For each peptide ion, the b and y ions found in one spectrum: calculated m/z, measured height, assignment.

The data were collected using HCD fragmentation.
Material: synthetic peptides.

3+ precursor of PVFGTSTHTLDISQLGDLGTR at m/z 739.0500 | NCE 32
mz = 175.119, ab = 15, id = y1 / mz = 197.128, ab = 100, id = b2 / mz = 333.188, ab = 17, id = y3 / mz = 344.197, ab = 14, id = b3 / mz = 414.206, ab = 5, id = b8++ /
mz = 446.272, ab = 62, id = y4 / mz = 464.730, ab = 12, id = b9++ / mz = 561.299, ab = 12, id = y5 / mz = 578.785, ab = 59, id = b11++ / mz = 618.321, ab = 95, id = y6 /
mz = 635.327, ab = 9, id = b12++ / mz = 731.405, ab = 55, id = y7 / mz = 763.402, ab = 12, id = y14++ / mz = 799.415, ab = 7, id = b15++ / mz = 813.926, ab = 6, id = y15++ /
mz = 827.405, ab = 8, id = b8 / mz = 857.442, ab = 8, id = y16++ / mz = 859.463, ab = 26, id = y8 / mz = 936.477, ab = 15, id = y18++ / mz = 946.495, ab = 65, id = y9 /
mz = 1010.011, ab = 65, id = y19++ / mz = 1059.579, ab = 41, id = y10 / mz = 1156.563, ab = 14, id = b11 / mz = 1174.606, ab = 31, id = y11 / mz = 1269.647, ab = 8, id = b12 /
mz = 1287.690, ab = 20, id = y12 / mz = 1388.738, ab = 23, id = y13

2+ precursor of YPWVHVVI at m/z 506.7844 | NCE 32
mz = 132.102, ab = 71, id = y1 / mz = 231.170, ab = 55, id = y2 / mz = 342.169, ab = 69, id = b5++ / mz = 391.703, ab = 17, id = b6++ / mz = 425.253, ab = 33, id = y7++ /
mz = 447.203, ab = 23, id = b3 / mz = 467.298, ab = 20, id = y4 / mz = 566.366, ab = 14, id = y5 / mz = 683.330, ab = 100, id = b5 / mz = 752.445, ab = 19, id = y6 /
mz = 782.398, ab = 55, id = b6

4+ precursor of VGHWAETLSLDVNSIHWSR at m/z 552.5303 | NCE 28
mz = 175.119, ab = 3, id = y1 / mz = 262.151, ab = 11, id = y2 / mz = 276.140, ab = 1, id = b5++ / mz = 293.148, ab = 4, id = y4++ / mz = 294.156, ab = 7, id = b3 /
mz = 340.661, ab = 4, id = b6++ / mz = 349.690, ab = 1, id = y5++ / mz = 391.185, ab = 9, id = b7++ / mz = 393.206, ab = 3, id = y6++ / mz = 409.547, ab = 4, id = y10+++ /
mz = 438.558, ab = 1, id = y11+++ / mz = 447.727, ab = 4, id = b8++ / mz = 448.230, ab = 22, id = y3 / mz = 450.228, ab = 21, id = y7++ / mz = 480.235, ab = 6, id = b4 /
mz = 491.243, ab = 7, id = b9++ / mz = 499.762, ab = 30, id = y8++ / mz = 551.273, ab = 10, id = b5 / mz = 552.950, ab = 1, id = y14+++ / mz = 557.275, ab = 91, id = y9++ /
mz = 585.289, ab = 40, id = y4 / mz = 587.297, ab = 3, id = b16+++ / mz = 605.299, ab = 4, id = b11++ / mz = 613.817, ab = 42, id = y10++ / mz = 649.323, ab = 7, id = b17+++ /
mz = 654.833, ab = 1, id = b12++ / mz = 657.333, ab = 100, id = y11++ / mz = 678.334, ab = 1, id = b18+++ / mz = 680.315, ab = 18, id = b6 / mz = 698.373, ab = 9, id = y5 /
mz = 703.348, ab = 1, id = y18+++ / mz = 713.875, ab = 10, id = y12++ / mz = 781.363, ab = 40, id = b7 / mz = 785.405, ab = 16, id = y6 / mz = 894.447, ab = 8, id = b8 /
mz = 899.448, ab = 26, id = y7 / mz = 981.479, ab = 5, id = b9 / mz = 998.517, ab = 5, id = y8 / mz = 1113.544, ab = 9, id = y9

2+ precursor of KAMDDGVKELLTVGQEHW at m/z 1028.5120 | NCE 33
mz = 200.139, ab = 9, id = b2 / mz = 205.097, ab = 13, id = y1 / mz = 331.180, ab = 10, id = b3 / mz = 342.156, ab = 100, id = y2 / mz = 446.207, ab = 23, id = b4 /
mz = 471.199, ab = 11, id = y3 / mz = 561.234, ab = 24, id = b5 / mz = 618.255, ab = 5, id = b6 / mz = 656.279, ab = 39, id = y5 / mz = 717.324, ab = 25, id = b7 /
mz = 755.347, ab = 12, id = y6 / mz = 845.419, ab = 8, id = b8 / mz = 856.395, ab = 23, id = y7 / mz = 926.467, ab = 5, id = b17++ / mz = 969.479, ab = 11, id = y8 /
mz = 974.461, ab = 8, id = b9

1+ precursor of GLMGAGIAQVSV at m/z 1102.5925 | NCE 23
mz = 432.245, ab = 4, id = y4 / mz = 487.233, ab = 7, id = b6 / mz = 503.282, ab = 6, id = y5 / mz = 600.317, ab = 20, id = b7 / mz = 671.354, ab = 22, id = b8 /
mz = 673.388, ab = 5, id = y7 / mz = 799.413, ab = 28, id = b9 / mz = 801.446, ab = 15, id = y9 / mz = 898.482, ab = 100, id = b10 / mz = 932.487, ab = 9, id = y10 /
mz = 985.514, ab = 22, id = b11

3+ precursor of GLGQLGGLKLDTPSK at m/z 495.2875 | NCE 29
mz = 147.113, ab = 2, id = y1 / mz = 171.113, ab = 13, id = b2 / mz = 228.134, ab = 2, id = b3 / mz = 234.145, ab = 1, id = y2 / mz = 330.682, ab = 1, id = y6++ /
mz = 331.198, ab = 6, id = y3 / mz = 356.193, ab = 1, id = b4 / mz = 394.729, ab = 1, id = y7++ / mz = 432.245, ab = 10, id = y4 / mz = 451.271, ab = 1, id = y8++ /
mz = 469.277, ab = 1, id = b5 / mz = 479.782, ab = 2, id = y9++ / mz = 508.293, ab = 14, id = y10++ / mz = 526.298, ab = 1, id = b6 / mz = 547.272, ab = 2, id = y5 /
mz = 564.835, ab = 21, id = y11++ / mz = 577.332, ab = 1, id = b12++ / mz = 583.320, ab = 1, id = b7 / mz = 628.864, ab = 5, id = y12++ / mz = 657.375, ab = 100, id = y13++ /
mz = 660.356, ab = 4, id = y6 / mz = 669.375, ab = 1, id = b14++ / mz = 696.404, ab = 1, id = b8 / mz = 713.917, ab = 1, id = y14++ / mz = 788.451, ab = 2, id = y7 /
mz = 901.535, ab = 1, id = y8 / mz = 958.557, ab = 1, id = y9 / mz = 1015.578, ab = 5, id = y10 / mz = 1128.662, ab = 3, id = y11

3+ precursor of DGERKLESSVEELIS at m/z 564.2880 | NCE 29
mz = 106.050, ab = 25, id = y1 / mz = 219.134, ab = 16, id = y2 / mz = 414.714, ab = 2, id = b7++ / mz = 501.746, ab = 3, id = b9++ / mz = 551.280, ab = 9, id = b10++ /
mz = 615.802, ab = 18, id = b11++ / mz = 680.323, ab = 100, id = b12++ / mz = 699.378, ab = 4, id = b6 / mz = 736.865, ab = 68, id = b13++ / mz = 793.407, ab = 4, id = b14++ /
mz = 828.421, ab = 8, id = b7 / mz = 915.453, ab = 3, id = b8